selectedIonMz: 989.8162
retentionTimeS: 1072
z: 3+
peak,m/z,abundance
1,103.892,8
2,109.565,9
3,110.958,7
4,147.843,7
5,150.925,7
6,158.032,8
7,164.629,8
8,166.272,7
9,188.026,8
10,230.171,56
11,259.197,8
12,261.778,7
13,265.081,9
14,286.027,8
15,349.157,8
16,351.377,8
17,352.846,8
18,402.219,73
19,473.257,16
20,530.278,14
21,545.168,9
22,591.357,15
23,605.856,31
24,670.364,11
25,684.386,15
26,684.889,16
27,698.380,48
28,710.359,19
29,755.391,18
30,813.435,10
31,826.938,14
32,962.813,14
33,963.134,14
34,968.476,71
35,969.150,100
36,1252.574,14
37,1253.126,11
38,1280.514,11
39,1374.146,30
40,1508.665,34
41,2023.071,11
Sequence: (tmt)-GDAGPAGPK(tmt)GEP(ox)GSP(ox)GENGAP(ox)GQM(ox)GPR - 0.30
What each peak is:
402.219  b2
968.476  prec-CH4SO+++
230.171  cleaved tag
710.359  y7-CH4SO
755.391  b7
473.257  b3
530.278  b4
826.938  b14++
259.197  a1

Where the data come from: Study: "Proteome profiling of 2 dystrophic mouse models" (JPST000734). In terms of species, the sample is from Mus musculus. The sample: strain: C57BL/6 background; material: tibialis anterior muscle; health: mixed: healthy and Duchenne muscular dystrophy models; time: 80 weeks of age; multiplexed genotypes: wild type, mdx, mdx52 (3 mice each); fraction: IEF fraction 69. Proteolysis was carried out with trypsin. Which instrument and fragmentation? Q Exactive and HCD.